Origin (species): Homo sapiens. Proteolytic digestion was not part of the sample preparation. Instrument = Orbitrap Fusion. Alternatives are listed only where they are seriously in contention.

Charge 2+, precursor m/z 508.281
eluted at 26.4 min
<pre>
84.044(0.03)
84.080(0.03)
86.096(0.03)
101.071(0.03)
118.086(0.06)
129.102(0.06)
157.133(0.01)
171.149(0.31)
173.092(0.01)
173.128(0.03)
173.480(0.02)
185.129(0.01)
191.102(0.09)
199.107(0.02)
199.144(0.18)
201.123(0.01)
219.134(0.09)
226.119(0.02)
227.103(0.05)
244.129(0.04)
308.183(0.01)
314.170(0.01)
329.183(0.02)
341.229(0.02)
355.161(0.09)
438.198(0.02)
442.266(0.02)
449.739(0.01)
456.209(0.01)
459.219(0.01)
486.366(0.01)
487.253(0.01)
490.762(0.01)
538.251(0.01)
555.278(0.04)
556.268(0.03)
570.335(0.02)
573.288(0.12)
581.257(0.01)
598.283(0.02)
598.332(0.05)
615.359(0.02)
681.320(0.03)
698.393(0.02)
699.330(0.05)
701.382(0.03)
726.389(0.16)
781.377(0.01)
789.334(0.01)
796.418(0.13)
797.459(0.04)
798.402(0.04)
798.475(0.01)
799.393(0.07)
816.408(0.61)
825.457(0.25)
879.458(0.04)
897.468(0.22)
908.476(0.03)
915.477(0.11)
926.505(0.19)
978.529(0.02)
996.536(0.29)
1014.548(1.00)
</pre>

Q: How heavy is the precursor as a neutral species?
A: 1014.547 Da [(m/z − 1.00728) × 2].

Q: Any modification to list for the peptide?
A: No, nothing to report.

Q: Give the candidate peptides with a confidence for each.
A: ALRQEQVTA (0.99)

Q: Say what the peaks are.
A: 191.102: y2, 185.129: b2, 341.229: b3, 598.332: b5, 726.389: b6, 825.457: b7, 926.505: b8, 173.092: y2-H2O, 157.133: a2, 570.335: a5, 698.393: a6, 797.459: a7, 84.044: Imm-E-H2O, 86.096: Imm-L/I, 101.071: Imm-Q

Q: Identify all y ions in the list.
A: y2.

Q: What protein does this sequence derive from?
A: Calcium homeostasis endoplasmic reticulum protein (CHERP, Q8IWX8), residues 125 to 133.

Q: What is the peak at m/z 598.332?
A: m/z 598.332 is labelled b5, which refers to the first 5 residues (ALRQE), charge 1+.